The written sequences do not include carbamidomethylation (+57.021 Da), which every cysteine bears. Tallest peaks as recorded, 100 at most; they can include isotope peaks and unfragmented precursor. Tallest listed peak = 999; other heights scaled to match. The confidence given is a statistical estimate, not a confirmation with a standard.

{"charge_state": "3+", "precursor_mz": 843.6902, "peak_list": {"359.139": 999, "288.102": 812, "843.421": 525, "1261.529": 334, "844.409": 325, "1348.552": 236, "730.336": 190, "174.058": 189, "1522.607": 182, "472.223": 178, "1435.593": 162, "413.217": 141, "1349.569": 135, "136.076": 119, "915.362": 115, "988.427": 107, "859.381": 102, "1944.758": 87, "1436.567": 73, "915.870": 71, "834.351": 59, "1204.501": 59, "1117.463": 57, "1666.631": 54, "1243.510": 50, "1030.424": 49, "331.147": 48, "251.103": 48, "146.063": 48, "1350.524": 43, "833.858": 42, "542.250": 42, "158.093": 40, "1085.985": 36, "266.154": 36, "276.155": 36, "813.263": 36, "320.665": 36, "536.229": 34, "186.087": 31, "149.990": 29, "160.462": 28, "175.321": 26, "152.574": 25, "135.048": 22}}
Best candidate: (ac)-MNALLDYGSSSSGSEEESTEHEK, probability 99%
Modified residues: acetylation on the N-terminus | Monoisotopic mass: 2528.0497 Da | Precursor error: -0.4 ppm | Bond coverage: 18 of 22 | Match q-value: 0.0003 | Protein match: Uncharacterized protein LOC113504546 (LOC113504546, A0A7E5WPT7) | Species: Trichoplusia ni | Precursor neutral mass: 2528.049 Da | Stretches of unproven order: Y7-S9, S18-T19, E22-K23
Assigned peaks: 136.076: imm Y; 146.063: a1+; 158.093: int. NA-CO; 174.058: b1+; 186.087: int. NA; 276.155: y2+; 288.102: b2+; 331.147: a3+; 359.139: b3+; 413.217: y3+; 472.223: b4+; 542.250: y4+; 730.336: y6+; 859.381: y7+; 915.362: y17++; 915.870: y17++ iso1; 988.427: y8+; 1085.985: y20++; 1117.463: y9+; 1204.501: y10+; 1243.510: y11-H2O+; 1261.529: y11+; 1348.552: y12+; 1435.593: y13+; 1522.607: y14+; 1944.758: y18+

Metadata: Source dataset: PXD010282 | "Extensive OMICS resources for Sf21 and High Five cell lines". The study covers Spodoptera frugiperda and Trichoplusia ni. The sample: strain: High Five; material: cells; extract: tryptic peptides, high pH reversed-phase prefractionated; method: MaxQuant Andromeda peak list, HCD FTMS. Proteins were proteolysed with trypsin. These are deconvoluted peaks, so an ion of higher charge, the precursor included, can appear at its 1+ m/z.